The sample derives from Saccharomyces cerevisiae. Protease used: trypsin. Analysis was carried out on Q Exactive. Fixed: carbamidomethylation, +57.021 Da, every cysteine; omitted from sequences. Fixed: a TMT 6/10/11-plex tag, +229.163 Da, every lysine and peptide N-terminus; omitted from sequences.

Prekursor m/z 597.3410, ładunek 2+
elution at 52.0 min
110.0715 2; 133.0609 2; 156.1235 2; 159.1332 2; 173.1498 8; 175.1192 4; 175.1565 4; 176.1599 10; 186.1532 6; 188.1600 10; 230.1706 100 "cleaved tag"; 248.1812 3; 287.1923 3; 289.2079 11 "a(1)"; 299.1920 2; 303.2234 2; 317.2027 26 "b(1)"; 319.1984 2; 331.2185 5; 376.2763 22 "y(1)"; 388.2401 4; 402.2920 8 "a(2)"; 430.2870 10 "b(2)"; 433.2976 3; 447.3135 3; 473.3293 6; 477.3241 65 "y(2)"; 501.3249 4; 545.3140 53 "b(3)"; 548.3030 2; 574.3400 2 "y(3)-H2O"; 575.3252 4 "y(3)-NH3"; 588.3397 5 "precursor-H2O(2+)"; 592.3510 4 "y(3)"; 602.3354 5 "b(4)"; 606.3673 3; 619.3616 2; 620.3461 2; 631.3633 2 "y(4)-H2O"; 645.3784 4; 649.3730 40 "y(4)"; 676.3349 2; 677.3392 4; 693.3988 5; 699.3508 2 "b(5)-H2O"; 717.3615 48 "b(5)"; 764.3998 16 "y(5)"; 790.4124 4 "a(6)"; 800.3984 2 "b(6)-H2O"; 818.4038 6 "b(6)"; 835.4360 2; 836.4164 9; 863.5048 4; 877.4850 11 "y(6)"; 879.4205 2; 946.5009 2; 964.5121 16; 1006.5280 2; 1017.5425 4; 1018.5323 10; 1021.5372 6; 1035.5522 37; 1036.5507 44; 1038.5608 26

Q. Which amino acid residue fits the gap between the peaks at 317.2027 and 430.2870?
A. Peak-to-peak difference 113.0843; matches leucine or isoleucine (L/I), residue mass 113.0841.

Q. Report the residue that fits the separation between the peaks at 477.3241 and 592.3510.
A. Observed 115.0269, residue mass 115.0269, matched to aspartate (D).

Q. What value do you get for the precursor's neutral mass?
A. With 1.00728 as the proton mass, (m/z − 1.00728) × 2 = 1192.667 Da.

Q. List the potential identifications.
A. SLDGDTK
Assignment confidence: 99%

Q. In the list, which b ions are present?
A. b1, b2, b3, b4, b5 and b6.

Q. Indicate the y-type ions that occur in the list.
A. y1, y2, y3, y4, y5 and y6.

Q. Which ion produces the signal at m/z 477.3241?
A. m/z 477.3241 = y(2); the last 2 residues (TK), charge 1+.

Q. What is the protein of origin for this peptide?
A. NADH-cytochrome b5 reductase 1 (CBR1, P38626), residues 96 to 102.